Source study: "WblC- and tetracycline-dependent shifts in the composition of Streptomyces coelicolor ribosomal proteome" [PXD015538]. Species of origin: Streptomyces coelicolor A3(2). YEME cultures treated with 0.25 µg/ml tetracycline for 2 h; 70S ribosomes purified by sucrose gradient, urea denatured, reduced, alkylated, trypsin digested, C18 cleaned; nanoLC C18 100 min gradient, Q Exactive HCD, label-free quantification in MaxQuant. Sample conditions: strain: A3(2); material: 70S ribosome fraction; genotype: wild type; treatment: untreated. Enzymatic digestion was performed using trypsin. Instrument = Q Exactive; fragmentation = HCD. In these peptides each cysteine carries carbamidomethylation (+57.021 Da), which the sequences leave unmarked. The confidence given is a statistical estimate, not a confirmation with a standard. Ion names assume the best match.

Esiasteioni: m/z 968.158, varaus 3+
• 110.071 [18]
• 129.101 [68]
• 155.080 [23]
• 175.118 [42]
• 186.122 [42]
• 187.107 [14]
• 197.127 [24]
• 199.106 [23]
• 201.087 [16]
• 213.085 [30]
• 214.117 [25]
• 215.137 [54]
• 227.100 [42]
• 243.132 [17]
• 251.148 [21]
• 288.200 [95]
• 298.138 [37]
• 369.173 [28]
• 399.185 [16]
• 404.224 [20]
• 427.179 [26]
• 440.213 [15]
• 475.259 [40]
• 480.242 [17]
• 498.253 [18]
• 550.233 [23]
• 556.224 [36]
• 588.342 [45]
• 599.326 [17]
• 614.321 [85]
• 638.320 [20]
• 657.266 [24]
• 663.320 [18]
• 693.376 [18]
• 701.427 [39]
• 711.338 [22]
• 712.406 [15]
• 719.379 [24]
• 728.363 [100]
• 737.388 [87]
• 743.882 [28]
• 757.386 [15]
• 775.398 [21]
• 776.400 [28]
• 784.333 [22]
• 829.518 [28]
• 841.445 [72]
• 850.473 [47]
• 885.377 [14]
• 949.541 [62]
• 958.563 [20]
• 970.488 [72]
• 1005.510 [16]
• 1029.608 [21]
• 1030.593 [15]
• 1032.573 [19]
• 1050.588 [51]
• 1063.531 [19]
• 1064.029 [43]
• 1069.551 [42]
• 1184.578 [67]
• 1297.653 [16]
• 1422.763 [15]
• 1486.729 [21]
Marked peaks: 175.118 y1, 288.200 y2, 614.321 y5, 728.363 y6, 841.445 y7, 970.488 y8, 1069.551 y9, 1184.578 y10, 1297.653 y11, 251.148 b2, 638.320 b7, 737.388 b8, 850.473 b9, 949.541 b10, 1050.588 b11, 711.338 y6-NH3, 719.379 b8-H2O, 1032.573 b11-H2O, 199.106 internal-TP, 201.087 internal-EA, 215.137 internal-EI-CO, 227.100 internal-PE, 243.132 internal-EI, 298.138 internal-PEA, 399.185 internal-TPEA, 427.179 internal-PEAE, 440.213 internal-PNDL, 556.224 internal-PEAEE, 110.071 H immonium
Sequences that fit:
#1 IHTSAAGVLVTPEAEEIDVEINPNDLR: 99%
PTMs: none | Monoisotopic mass: 2901.4720 Da | Intensity explained: 59% | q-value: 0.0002 | Protein match: Peptide chain release factor 1 (prfA, Q9K4E4) | Residues: 199-225 | Neutral mass: 2901.452 Da | Order taken from the database: I1-H2, T3-G7, P12-E16, P23-D25